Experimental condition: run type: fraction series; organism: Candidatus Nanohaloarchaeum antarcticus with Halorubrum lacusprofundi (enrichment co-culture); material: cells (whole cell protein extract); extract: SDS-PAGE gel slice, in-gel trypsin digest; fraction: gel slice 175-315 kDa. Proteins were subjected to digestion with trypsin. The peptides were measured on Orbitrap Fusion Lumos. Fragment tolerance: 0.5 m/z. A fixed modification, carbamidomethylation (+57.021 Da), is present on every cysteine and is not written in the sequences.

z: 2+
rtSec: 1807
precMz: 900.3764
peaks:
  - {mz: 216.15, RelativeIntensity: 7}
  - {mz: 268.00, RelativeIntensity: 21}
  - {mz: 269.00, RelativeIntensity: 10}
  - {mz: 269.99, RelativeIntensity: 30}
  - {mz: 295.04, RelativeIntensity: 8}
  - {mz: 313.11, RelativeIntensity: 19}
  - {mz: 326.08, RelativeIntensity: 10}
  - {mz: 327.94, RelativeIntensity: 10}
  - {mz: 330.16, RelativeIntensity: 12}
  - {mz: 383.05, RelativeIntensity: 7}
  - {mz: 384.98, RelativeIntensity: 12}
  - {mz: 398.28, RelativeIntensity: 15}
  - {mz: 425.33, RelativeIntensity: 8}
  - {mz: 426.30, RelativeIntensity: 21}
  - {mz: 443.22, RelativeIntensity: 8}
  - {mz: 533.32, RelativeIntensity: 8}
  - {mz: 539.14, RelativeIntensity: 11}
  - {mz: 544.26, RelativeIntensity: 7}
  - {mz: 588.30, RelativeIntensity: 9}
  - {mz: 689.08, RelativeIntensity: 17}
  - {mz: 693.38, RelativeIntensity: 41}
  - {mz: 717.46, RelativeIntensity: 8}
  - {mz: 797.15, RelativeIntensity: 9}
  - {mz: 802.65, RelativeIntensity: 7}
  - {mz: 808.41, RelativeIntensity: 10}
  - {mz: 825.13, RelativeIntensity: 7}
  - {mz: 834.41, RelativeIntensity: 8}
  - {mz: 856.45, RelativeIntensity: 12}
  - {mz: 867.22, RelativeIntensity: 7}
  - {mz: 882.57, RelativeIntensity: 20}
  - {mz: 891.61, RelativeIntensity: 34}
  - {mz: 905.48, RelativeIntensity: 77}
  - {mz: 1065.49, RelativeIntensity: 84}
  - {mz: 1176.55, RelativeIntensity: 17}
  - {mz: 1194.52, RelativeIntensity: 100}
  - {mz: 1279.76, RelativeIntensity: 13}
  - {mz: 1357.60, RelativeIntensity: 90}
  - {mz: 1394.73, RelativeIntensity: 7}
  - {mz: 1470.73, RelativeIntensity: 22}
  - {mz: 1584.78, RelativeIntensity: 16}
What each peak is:
b2 216.15
b3-NH3 313.11
b3 330.16
b4-H2O 425.33
b4-NH3 426.30
b4 443.22
y5 533.32
b5-H2O 588.30
y6 693.38
b6-H2O 717.46
y7 808.41
p-H2O^2+ 891.61
y8 905.48
y9 1065.49
y10-H2O 1176.55
y10 1194.52
y11 1357.60
y12 1470.73
y13 1584.78
Plausible peptides:
* QSNLYECPDCGFRGP	99%
PTMs: only the fixed ones
Mass error: -1.1 ppm
Bond coverage: 9 of 14
Measured neutral mass: 1798.738 Da